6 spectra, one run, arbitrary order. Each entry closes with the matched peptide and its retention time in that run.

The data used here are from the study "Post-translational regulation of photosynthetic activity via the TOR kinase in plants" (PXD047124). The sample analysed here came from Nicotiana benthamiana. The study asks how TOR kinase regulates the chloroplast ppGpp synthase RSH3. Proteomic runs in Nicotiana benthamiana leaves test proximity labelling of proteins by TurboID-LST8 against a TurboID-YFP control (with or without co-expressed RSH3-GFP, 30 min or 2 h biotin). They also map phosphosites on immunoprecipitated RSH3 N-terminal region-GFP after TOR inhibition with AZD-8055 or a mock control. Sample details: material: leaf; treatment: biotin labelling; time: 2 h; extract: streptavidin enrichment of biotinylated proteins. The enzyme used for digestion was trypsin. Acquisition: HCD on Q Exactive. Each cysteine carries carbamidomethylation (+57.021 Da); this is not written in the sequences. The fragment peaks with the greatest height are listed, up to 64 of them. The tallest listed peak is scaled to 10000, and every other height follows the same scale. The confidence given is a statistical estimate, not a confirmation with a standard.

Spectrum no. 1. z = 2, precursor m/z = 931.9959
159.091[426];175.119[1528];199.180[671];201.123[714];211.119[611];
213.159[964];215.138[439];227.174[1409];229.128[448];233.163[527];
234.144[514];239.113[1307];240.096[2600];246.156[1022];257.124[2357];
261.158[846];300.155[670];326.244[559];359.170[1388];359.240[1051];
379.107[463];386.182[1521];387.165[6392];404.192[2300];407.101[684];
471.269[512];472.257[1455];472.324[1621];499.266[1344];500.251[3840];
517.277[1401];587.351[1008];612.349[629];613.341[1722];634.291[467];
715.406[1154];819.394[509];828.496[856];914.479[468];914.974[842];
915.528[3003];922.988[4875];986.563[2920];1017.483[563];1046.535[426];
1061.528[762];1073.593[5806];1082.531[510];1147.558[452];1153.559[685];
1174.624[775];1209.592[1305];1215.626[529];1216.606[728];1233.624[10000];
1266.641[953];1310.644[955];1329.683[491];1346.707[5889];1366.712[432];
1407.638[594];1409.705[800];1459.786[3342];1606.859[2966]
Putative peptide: QQFLLCSASLQDIIAR (99%)
Fragment ions: y1 = 175.119, LL-CO internal = 199.180, SL internal = 201.123, LL internal = 227.174, a2 = 229.128, FL-CO internal = 233.163, b2-H2O = 239.113, b2-NH3 = 240.096, y2 = 246.156, b2 = 257.124, FL internal = 261.158, y3 = 359.240, b3-H2O = 386.182, b3-NH3 = 387.165, b3 = 404.192, y4 = 472.324, b4-H2O = 499.266, b4-NH3 = 500.251, b4 = 517.277, y5 = 587.351, b5-H2O = 612.349, y6 = 715.406, y7 = 828.496, y8 = 915.528, parent-H2O++ = 922.988, y9 = 986.563, b9-H2O = 1017.483, y10 = 1073.593, y11-NH3 = 1216.606, y11 = 1233.624, y12-NH3 = 1329.683, y12 = 1346.707, y13 = 1459.786, y14 = 1606.859
Elution time: 47.0 minutes

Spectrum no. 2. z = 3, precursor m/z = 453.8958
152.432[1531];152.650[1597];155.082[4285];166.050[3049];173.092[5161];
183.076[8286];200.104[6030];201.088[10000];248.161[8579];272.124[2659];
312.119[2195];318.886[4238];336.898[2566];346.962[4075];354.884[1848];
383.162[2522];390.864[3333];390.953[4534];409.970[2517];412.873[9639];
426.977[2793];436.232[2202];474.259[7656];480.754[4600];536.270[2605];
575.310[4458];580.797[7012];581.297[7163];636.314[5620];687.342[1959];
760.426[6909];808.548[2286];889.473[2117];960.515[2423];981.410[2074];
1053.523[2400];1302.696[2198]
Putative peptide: AQAEAEGKTPETK (99%)
Fragment ions: AE-CO internal = 173.092, b2-NH3 = 183.076, b2 = 200.104, AE internal = 201.088, y2 = 248.161, AEA internal = 272.124, b4-NH3 = 383.162, y8-H2O++ = 436.232, y4 = 474.259, y9++ = 480.754, y10-H2O++ = 536.270, y5 = 575.310, y11++ = 580.797, y11++ isotope = 581.297, y12-NH3++ = 636.314, y7 = 760.426, y8 = 889.473, y9 = 960.515
Elution time: 10.7 minutes

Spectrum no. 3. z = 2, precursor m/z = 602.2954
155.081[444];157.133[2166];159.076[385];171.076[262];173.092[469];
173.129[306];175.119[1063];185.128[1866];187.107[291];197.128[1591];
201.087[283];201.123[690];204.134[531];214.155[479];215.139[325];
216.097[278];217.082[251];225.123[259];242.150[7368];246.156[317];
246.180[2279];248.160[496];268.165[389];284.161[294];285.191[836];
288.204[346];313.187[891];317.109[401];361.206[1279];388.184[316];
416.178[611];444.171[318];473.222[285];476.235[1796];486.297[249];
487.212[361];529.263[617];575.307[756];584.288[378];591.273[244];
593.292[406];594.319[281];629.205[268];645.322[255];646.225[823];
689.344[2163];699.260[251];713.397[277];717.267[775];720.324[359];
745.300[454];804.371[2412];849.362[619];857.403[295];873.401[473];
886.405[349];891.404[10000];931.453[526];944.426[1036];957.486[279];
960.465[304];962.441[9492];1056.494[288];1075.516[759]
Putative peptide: GALASDNVDDVK (99%)
Fragment ions: AL-CO internal = 157.133, AS internal = 159.076, AL internal = 185.128, a3 = 214.155, b3 = 242.150, y2 = 246.180, a4 = 285.191, b4 = 313.187, SDN internal = 317.109, y3 = 361.206, SDNV internal = 416.178, DNVD internal = 444.171, y4 = 476.235, y10-H2O++ = 529.263, y5 = 575.307, parent-H2O++ = 593.292, y6 = 689.344, y7 = 804.371, y8-H2O = 873.401, y8 = 891.404, y9-H2O = 944.426, y9 = 962.441, y10 = 1075.516
Elution time: 18.2 minutes

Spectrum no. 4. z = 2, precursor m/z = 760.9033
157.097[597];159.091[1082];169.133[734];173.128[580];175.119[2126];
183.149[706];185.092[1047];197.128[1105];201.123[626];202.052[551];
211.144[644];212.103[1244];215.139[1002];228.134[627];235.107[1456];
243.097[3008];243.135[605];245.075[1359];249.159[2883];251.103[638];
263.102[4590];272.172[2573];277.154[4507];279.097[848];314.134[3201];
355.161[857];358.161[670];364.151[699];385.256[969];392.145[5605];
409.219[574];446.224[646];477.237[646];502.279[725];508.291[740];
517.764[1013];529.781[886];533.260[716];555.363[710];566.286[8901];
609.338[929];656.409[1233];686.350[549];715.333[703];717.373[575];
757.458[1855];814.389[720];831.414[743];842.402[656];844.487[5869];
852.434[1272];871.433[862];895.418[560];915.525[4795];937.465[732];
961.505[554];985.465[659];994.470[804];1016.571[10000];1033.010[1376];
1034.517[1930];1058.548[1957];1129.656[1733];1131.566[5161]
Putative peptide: FDEITASTTGLLPR (99%)
Fragment ions: y1 = 175.119, LP-CO internal = 183.149, IT-H2O internal = 197.128, LP internal = 211.144, IT internal = 215.139, a2 = 235.107, EI internal = 243.135, DE internal = 245.075, b2 = 263.102, y2 = 272.172, DEI internal = 358.161, a3 = 364.151, y3 = 385.256, b3 = 392.145, y5 = 555.363, y6 = 656.409, y7 = 757.458, y8 = 844.487, y9 = 915.525, y10 = 1016.571, y11 = 1129.656
Elution time: 37.1 minutes

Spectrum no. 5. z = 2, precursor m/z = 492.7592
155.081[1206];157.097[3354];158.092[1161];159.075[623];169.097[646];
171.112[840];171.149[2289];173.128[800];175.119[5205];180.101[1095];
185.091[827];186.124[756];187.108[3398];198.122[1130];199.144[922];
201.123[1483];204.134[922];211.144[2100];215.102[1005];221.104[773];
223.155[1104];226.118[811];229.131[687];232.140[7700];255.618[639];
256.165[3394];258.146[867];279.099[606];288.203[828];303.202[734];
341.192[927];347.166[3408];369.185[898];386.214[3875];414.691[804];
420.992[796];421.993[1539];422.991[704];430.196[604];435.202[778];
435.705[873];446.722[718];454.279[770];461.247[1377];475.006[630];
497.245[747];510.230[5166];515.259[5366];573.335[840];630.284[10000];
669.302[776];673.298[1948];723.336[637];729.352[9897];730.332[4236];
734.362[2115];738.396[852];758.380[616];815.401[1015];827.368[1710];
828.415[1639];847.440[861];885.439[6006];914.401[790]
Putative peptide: VGVVDEPNR (99%)
Fragment ions: b2 = 157.097, y1-NH3 = 158.092, VV-CO internal = 171.149, y1 = 175.119, VD-CO internal = 187.108, VV internal = 199.144, VD internal = 215.102, b3 = 256.165, y3-NH3 = 369.185, y3 = 386.214, y4-H2O = 497.245, y4 = 515.259, y5 = 630.284, y6 = 729.352, y7 = 828.415, y8 = 885.439
Elution time: 15.3 minutes

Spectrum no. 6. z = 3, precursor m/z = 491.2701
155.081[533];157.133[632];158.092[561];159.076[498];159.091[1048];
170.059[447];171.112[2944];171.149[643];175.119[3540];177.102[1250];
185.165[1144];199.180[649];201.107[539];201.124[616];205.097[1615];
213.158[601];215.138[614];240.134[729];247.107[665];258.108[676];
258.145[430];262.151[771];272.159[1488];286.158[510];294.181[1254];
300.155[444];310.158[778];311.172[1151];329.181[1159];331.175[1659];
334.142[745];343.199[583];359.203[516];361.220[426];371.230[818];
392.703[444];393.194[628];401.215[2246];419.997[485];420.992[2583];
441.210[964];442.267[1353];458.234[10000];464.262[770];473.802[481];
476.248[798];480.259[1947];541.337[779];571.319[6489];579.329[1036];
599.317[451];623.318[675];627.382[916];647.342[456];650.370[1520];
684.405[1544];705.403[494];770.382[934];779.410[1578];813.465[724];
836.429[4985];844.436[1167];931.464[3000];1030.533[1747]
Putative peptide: AVSAIVSCLLGPER (99%)
Fragment ions: GP internal = 155.081, y1-NH3 = 158.092, SA internal = 159.076, b2 = 171.112, y1 = 175.119, IV-CO internal = 185.165, y3++ = 201.107, IV internal = 213.158, b3-H2O = 240.134, b3 = 258.145, SAI internal = 272.159, b4-H2O = 311.172, b4 = 329.181, VSAI internal = 371.230, y3 = 401.215, y4-NH3 = 441.210, b5 = 442.267, y4 = 458.234, b6 = 541.337, y5 = 571.319, y11-NH3++ = 599.317, y6 = 684.405, b8-H2O = 770.382, y7 = 844.436, y8 = 931.464, y9 = 1030.533
Another precursor seems to contribute: FGEAVWFK, charge 2, m/z 492.25; its peaks: b2 = 205.097, y2 = 294.181, b3 = 334.142, y3 = 480.259, y4 = 579.329, y5 = 650.370, y6 = 779.410, y7 = 836.429
Elution time: 41.8 minutes